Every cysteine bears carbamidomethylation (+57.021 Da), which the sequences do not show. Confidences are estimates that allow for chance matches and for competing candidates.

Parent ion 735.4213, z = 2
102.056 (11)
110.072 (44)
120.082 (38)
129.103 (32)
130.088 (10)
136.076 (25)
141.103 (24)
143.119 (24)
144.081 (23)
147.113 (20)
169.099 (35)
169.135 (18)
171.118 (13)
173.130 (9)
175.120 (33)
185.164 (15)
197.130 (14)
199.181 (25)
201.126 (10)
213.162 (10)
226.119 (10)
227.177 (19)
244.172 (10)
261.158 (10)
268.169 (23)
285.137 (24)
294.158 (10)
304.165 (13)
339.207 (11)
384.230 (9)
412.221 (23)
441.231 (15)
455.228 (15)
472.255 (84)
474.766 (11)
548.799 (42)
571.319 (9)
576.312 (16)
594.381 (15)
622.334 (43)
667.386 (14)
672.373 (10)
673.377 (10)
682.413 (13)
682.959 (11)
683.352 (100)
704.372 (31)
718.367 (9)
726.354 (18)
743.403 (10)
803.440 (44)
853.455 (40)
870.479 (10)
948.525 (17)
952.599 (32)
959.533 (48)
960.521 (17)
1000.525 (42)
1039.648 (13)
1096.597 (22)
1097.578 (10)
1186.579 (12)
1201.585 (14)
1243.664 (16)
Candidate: LIFHK(+27.99)VQSSLGGR, probability 90%
Modified residues: formylation on K5 | Monoisotopic mass: 1468.8150 Da | Mass error: +8.8 ppm | Share of listed intensity explained: 36% | Backbone bonds with an ion: 7 of 12 | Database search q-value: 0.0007 | Source protein: Long-chain-fatty-acid--CoA ligase 1 (ACSL1, P33121) | Residues: 415-427 | Organism: Homo sapiens
Ions assigned:
102.056 (11) (none)
110.072 (44) (immonium H)
120.082 (38) (immonium F)
129.103 (32) (none)
130.088 (10) (none)
136.076 (25) (none)
141.103 (24) (none)
143.119 (24) (none)
144.081 (23) (none)
147.113 (20) (none)
169.099 (35) (none)
169.135 (18) (none)
171.118 (13) (none)
173.130 (9) (none)
175.120 (33) (y1)
185.164 (15) (none)
197.130 (14) (none)
199.181 (25) (a2)
201.126 (10) (none)
213.162 (10) (none)
226.119 (10) (none)
227.177 (19) (b2)
244.172 (10) (none)
261.158 (10) (none)
268.169 (23) (none)
285.137 (24) (none)
294.158 (10) (none)
304.165 (13) (none)
339.207 (11) (none)
384.230 (9) (none)
412.221 (23) (none)
441.231 (15) (none)
455.228 (15) (none)
472.255 (84) (y5-17)
474.766 (11) (none)
548.799 (42) (y10^2+)
571.319 (9) (none)
576.312 (16) (y6)
594.381 (15) (none)
622.334 (43) (y11^2+)
667.386 (14) (none)
672.373 (10) (none)
673.377 (10) (none)
682.413 (13) (none)
682.959 (11) (none)
683.352 (100) (none)
704.372 (31) (y7)
718.367 (9) (none)
726.354 (18) (none)
743.403 (10) (none)
803.440 (44) (y8)
853.455 (40) (none)
870.479 (10) (none)
948.525 (17) (none)
952.599 (32) (none)
959.533 (48) (y9)
960.521 (17) (none)
1000.525 (42) (none)
1039.648 (13) (none)
1096.597 (22) (y10)
1097.578 (10) (none)
1186.579 (12) (none)
1201.585 (14) (none)
1243.664 (16) (y11)

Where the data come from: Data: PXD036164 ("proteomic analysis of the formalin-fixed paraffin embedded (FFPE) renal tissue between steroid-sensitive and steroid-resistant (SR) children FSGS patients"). Biological source: Homo sapiens. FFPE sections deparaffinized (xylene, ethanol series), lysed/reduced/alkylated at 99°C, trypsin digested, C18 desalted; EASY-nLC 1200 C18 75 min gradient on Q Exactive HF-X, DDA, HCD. Conditions of this sample: material: kidney biopsy, formalin-fixed paraffin-embedded; clinical group: focal segmental glomerulosclerosis (children). The peptides come from proteins digested with trypsin. Acquired with HCD fragmentation.